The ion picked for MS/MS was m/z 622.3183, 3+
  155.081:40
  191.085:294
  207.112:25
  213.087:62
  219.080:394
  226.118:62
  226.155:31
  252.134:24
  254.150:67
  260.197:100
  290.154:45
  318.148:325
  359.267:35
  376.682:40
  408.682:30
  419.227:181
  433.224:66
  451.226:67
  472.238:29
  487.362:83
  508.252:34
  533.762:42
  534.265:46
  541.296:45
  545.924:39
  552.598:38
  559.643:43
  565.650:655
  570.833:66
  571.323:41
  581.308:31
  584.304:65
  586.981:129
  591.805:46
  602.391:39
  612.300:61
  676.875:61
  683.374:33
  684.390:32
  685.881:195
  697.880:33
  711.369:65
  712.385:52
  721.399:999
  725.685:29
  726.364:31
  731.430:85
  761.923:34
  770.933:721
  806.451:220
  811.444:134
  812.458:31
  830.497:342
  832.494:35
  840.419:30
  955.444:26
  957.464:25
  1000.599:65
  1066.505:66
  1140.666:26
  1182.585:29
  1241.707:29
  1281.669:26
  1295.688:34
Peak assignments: y(2) +IK at 260.20, y(3) +V at 359.27, y(4) +K at 487.36, y(5) +D at 602.39, y(6) +E at 731.43, y(7) +V at 830.50, y(9) +GI at 1000.60, b(2) +M(+15.99)A at 219.08, b(3) +V at 318.15, b(2)-CH4SO at 155.08, b(3)-CH4SO at 254.15, a(2) at 191.09, a(3) at 290.15, internal-VEDK at 472.24
Interpretation: M(+15.99)AVEETGMGIVEDKVIK, probability 0.99
Mods: oxidation on M1
Elemental formula: C79H137N19O28S2
Explained intensity: 28%
Protein: Aldehyde-alcohol dehydrogenase (adhE, A0ABV1D561)
Protein's organism: Enterocloster hominis
Order taken from the database: M1-A2, E4-M8, G9-I10, I16-K17

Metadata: Protease used: trypsin. For these measurements the instrument was Orbitrap Fusion.